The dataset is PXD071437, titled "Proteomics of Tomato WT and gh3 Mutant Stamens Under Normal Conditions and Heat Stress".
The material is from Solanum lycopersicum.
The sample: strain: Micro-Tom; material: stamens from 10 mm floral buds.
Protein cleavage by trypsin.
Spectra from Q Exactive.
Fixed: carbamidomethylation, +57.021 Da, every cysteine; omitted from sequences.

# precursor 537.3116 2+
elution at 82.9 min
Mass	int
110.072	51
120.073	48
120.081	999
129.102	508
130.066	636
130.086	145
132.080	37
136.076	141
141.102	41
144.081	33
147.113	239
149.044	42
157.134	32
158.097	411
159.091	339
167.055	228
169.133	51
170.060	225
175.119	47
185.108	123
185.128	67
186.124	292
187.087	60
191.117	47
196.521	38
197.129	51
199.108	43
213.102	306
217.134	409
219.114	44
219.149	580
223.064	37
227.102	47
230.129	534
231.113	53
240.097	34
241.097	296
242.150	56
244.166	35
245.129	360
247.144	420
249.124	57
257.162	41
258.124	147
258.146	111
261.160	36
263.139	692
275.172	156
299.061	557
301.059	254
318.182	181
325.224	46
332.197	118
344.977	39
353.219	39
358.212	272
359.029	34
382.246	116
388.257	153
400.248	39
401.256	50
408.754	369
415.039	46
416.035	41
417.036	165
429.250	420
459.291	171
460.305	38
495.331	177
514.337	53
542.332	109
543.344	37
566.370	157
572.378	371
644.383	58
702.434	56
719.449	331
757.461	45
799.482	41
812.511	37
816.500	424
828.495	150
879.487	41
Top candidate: WAPFLALQK [high, 99%]
Error: +1.6 ppm; Cleavages seen: 7 of 8; Protein: CBS domain-containing protein (LOC101262200, A0A3Q7FNR9); Location: 191-199; Precursor neutral mass: 1072.609 Da; Order not fixed by the main ion series: W1-A2
Peak annotations:
immonium F	120.08
y1-H2O	129.10
y1-NH3	130.09
y1	147.11
immonium W	159.09
a2	230.13
y2-H2O	257.16
b2	258.12
y2-NH3	258.15
y2	275.17
FLA internal	332.20
PFL internal	358.21
y3	388.26
y7(2+)	408.75
APFL internal	429.25
y4	459.29
PFLAL internal	542.33
y5	572.38
y6	719.45
y7	816.50